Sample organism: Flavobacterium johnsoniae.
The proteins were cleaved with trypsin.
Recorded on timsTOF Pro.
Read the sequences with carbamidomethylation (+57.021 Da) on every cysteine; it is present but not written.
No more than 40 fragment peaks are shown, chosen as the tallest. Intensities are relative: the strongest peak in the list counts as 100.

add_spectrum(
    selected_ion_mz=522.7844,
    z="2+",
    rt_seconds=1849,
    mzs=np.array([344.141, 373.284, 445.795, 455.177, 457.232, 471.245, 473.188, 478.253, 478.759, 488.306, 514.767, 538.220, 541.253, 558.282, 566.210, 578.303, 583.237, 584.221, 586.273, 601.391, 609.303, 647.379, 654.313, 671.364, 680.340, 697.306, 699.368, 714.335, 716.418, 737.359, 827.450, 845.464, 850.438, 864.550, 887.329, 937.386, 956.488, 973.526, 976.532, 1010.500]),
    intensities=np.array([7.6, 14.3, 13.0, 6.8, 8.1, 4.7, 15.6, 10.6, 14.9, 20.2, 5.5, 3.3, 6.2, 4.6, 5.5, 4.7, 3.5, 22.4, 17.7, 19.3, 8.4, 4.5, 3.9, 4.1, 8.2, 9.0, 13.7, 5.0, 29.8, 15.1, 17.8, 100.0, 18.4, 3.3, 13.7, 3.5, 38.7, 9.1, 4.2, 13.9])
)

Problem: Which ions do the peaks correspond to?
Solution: y3 at 373.28; internal-DLDL at 457.23; internal-EDLD at 473.19; y8-H2O++ at 478.25; y8-NH3++ at 478.76; y4 at 488.31; y5 at 601.39; y6 at 716.42; y7-H2O at 827.45; y7 at 845.46; y8-NH3 at 956.49; y8 at 973.53

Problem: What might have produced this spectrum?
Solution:
* AQEDLDLIK, probability 99%

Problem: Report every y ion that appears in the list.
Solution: y3, y4, y5, y6, y7 and y8.

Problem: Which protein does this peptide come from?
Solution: Transcriptional regulator, TraR/DksA family (SAMN05444388_109111, A0A1M5S3S5), residues 27 to 35.

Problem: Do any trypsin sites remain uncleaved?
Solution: No, none.

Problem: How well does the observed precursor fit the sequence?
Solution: The deviation from the calculated m/z of 522.7822 is +4.2 ppm.